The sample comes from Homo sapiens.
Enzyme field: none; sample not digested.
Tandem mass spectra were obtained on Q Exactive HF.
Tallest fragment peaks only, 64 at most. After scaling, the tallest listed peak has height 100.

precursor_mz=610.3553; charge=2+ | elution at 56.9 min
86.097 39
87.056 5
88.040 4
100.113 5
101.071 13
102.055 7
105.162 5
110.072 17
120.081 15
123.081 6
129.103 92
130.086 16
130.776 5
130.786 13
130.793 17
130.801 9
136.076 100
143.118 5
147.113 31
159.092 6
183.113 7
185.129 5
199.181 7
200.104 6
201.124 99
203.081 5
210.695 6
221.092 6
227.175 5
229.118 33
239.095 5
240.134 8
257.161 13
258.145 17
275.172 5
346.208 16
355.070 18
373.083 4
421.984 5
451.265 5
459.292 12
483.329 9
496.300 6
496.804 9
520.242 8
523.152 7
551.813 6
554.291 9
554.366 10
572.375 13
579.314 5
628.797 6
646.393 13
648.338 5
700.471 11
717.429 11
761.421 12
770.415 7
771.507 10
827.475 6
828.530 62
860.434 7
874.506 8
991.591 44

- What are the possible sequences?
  {"DLYGAKLIAQK": "secure"}

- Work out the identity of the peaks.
  86.10 [Imm-L/I] | 88.04 [a1+] | 101.07 [Imm-Q] | 129.10 [y1-H2O+] | 130.09 [y1-NH3+] | 136.08 [Imm-Y] | 147.11 [y1+] | 185.13 [int. IA] | 199.18 [int. LI-CO] | 200.10 [int. AQ] | 201.12 [a2+] | 221.09 [int. YG] | 227.18 [int. LI] | 229.12 [b2+] | 257.16 [y2-H2O+] | 258.15 [y2-NH3+] | 275.17 [y2+] | 346.21 [y3+] | 459.29 [y4+] | 496.30 [y9++] | 520.24 [b5+] | 572.38 [y5+] | 648.34 [b6+] | 700.47 [y6+] | 761.42 [b7+] | 771.51 [y7+] | 828.53 [y8+] | 874.51 [b8+] | 991.59 [y9+]

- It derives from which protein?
  rRNA-processing protein UTP23 homolog (UTP23, Q9BRU9), residues 75 to 85.